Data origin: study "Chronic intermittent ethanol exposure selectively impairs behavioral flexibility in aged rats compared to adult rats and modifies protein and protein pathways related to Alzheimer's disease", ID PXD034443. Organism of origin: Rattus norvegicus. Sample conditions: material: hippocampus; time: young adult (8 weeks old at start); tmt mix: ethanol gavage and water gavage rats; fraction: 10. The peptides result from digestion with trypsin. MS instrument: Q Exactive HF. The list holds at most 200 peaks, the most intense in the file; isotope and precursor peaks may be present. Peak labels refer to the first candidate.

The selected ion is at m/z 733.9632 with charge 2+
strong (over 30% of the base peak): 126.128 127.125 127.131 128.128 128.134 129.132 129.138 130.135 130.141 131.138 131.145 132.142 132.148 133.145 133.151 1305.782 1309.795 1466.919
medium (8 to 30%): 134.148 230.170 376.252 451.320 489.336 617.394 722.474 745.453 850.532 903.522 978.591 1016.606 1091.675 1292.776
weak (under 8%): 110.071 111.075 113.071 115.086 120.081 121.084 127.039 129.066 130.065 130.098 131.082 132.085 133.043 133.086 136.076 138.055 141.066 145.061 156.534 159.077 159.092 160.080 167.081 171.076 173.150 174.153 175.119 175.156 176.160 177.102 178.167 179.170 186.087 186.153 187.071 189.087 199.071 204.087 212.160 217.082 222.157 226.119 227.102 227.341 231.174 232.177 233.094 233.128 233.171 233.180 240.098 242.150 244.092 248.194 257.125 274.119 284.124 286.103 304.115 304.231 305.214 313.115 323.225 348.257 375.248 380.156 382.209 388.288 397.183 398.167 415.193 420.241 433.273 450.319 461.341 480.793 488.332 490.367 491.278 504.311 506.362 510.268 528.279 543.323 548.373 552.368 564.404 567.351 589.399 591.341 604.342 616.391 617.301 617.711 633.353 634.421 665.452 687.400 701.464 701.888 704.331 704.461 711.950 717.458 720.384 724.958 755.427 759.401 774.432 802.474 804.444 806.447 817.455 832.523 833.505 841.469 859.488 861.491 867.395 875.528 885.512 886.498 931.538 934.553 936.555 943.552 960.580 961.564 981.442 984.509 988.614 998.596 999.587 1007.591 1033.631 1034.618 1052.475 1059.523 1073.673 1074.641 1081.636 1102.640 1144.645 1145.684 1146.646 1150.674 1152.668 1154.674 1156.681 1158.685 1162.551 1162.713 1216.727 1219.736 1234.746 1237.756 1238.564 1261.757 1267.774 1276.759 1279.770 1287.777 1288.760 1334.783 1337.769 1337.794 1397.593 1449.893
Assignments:
mz,ion
126.128,reporter
127.125,reporter
127.131,reporter
128.128,reporter
128.134,reporter
129.132,reporter
129.138,reporter
130.135,reporter
130.141,reporter
131.138,reporter
131.145,reporter
132.142,reporter
132.148,reporter
133.145,reporter
133.151,reporter
134.148,reporter
305.214,whole tag
348.257,a1
376.252,b1
415.193,internal QQGT
451.320,y1
461.341,a2
480.793,y6-H2O++
489.336,b2
564.404,y2
589.399,a3
617.394,b3
665.452,y3
704.461,y4-H2O
717.458,a4
722.474,y4
724.958,precursor-H2O++
745.453,b4
802.474,b5
832.523,y5-H2O
833.505,y5-NH3
850.532,y5
875.528,a6
885.512,b6-H2O
886.498,b6-NH3
903.522,b6
960.580,y6-H2O
961.564,y6-NH3
978.591,y6
988.614,a7
998.596,b7-H2O
1016.606,b7
1073.673,y7-H2O
1074.641,y7-NH3
1091.675,y7
1466.919,precursor
Peptide call: [TMTpro]-AIQQGTIK[TMTpro] - very strong, 99%
Chemical formula: C53[13C]14H117N13[15N]4O18 | Cleavages seen: 7 of 7 | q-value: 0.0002 | Protein match: Retinoid-inducible serine carboxypeptidase (Scpep1, Q920A6) | Protein positions: 183-190 | Protein's organism: Rattus norvegicus | Residues whose order the peaks leave open: none